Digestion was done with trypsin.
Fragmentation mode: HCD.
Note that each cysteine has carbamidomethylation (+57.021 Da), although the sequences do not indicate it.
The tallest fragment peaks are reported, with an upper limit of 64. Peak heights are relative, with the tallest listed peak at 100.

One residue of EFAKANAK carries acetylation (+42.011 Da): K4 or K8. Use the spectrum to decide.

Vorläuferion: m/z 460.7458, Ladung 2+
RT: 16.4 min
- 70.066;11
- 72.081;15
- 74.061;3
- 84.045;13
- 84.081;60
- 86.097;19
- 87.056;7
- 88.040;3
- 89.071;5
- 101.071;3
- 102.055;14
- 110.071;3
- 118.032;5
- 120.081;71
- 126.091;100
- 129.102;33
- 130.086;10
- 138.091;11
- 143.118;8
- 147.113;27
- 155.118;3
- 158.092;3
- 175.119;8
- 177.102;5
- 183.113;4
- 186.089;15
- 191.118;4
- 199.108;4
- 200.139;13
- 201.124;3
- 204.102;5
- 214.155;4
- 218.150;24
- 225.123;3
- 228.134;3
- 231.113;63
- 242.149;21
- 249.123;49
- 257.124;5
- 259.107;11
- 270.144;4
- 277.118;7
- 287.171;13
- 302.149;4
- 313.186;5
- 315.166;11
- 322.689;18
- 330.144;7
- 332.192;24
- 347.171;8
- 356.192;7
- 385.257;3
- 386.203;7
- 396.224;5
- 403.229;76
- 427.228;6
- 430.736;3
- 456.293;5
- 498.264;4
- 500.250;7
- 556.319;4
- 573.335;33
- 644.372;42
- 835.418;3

The ion evidence from y1 at 147.113, y3 at 332.192 and y4 at 403.229 matches a modified K4 and not a modification on K8. Assigned site K4: EFAK(ac)ANAK.

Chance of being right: 90%
Ions assigned:
E-H2O immonium 84.045
K-NH3 immonium 84.081
N immonium 87.056
a1 102.055
F immonium 120.081
K(ac)-NH3 immonium 126.091
y1-H2O 129.102
y1-NH3 130.086
K(ac) immonium 143.118
y1 147.113
y2-H2O 200.139
y2-NH3 201.124
internal AK(ac)-CO 214.155
y2 218.150
internal AK(ac) 242.149
a2 249.123
internal ANA 257.124
b2-H2O 259.107
b2 277.118
y5++ 287.171
internal AK(ac)A 313.186
y3-NH3 315.166
y6++ 322.689
b3-H2O 330.144
y3 332.192
internal K(ac)AN 356.192
y4-NH3 386.203
y7++ 396.224
y4 403.229
internal AK(ac)AN 427.228
b4-H2O 500.250
y5 573.335
y6 644.372